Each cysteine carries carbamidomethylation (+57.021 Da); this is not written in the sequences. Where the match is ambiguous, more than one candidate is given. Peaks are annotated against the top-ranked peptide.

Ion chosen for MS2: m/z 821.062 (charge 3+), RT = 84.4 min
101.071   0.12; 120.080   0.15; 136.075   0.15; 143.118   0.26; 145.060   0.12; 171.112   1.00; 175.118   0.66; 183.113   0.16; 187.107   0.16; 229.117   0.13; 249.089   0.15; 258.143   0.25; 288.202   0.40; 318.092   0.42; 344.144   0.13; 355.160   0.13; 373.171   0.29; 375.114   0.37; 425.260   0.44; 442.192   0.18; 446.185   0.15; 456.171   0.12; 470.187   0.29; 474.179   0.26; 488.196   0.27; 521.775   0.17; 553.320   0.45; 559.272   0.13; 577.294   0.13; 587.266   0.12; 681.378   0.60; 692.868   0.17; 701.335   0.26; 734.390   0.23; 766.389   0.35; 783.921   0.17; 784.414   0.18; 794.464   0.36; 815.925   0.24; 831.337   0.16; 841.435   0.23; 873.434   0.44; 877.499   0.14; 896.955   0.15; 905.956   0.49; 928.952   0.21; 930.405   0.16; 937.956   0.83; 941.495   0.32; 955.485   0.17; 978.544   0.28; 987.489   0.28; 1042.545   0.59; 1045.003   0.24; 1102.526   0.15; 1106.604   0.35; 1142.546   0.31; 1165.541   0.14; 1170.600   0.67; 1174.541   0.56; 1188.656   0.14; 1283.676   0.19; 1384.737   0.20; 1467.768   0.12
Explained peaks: 175.118: y1 +R, 288.202: y2 +L, 425.260: y3 +H, 553.320: y4 +Q, 681.378: y5 +Q, 794.464: y6 +I, 941.495: y7 +M(+15.99), 1042.545: y8 +T, 521.775: y8++, 1170.600: y9 +Q, 1283.676: y10 +L, 1384.737: y11 +T, 692.868: y11++, 766.389: y12++ +M(+15.99), 815.925: y13++ +V, 873.434: y14++ +D, 937.956: y15++ +E, 987.489: y16++ +V, 1045.003: y17++ +D, 1102.526: y18++ +D, 1174.541: y20++ +GS, 171.112: b2 +IG, 258.143: b3 +S, 373.171: b4 +D, 488.196: b5 +D, 587.266: b6 +V, 831.337: b8 +ED, 930.405: b9 +V, 877.499: y7-CH4SO, 978.544: y8-CH4SO, 1106.604: y9-CH4SO, 577.294: y9-NH3++, 1467.768: y12-CH4SO, 734.390: y12-CH4SO++, 783.921: y13-CH4SO++, 841.435: y14-CH4SO++, 905.956: y15-CH4SO++, 928.952: y15-H2O++, 955.485: y16-CH4SO++, 1142.546: y20-CH4SO++, 1165.541: y20-H2O++, 355.160: b4-H2O, 470.187: b5-H2O, 143.118: a2, 559.272: a6, 145.060: GS internal, 229.117: VE internal, 249.089: M(+15.99)T internal, 318.092: SDD internal, 344.144: DVE internal, 375.114: GSDD internal, 101.071: immonium Q
Match: IGSDDVEDVM(+15.99)TLQTM(+15.99)IQQHLR
Confidence: 99%
Molecular formula: C101H169N29O38S2
Calculated monoisotopic mass: 2460.1625 Da
Share of listed intensity explained: 88%
Cleavages seen: 20 of 20
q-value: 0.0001
Neutral mass: 2460.164 Da
Stretches of unproven order: none

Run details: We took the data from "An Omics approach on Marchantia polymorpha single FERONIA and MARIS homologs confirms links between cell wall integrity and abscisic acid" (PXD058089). Species: Marchantia polymorpha. Sample conditions: run type: fraction series; material: thallus with rhizoids; pooled conditions: Tak-1, Tak-2, Mpfer-1, Mpmri-1; extract: strong cation exchange fractionation; fraction: SCX fraction 7. The proteins had been digested by trypsin. Instrument and fragmentation method: Q Exactive Plus, HCD.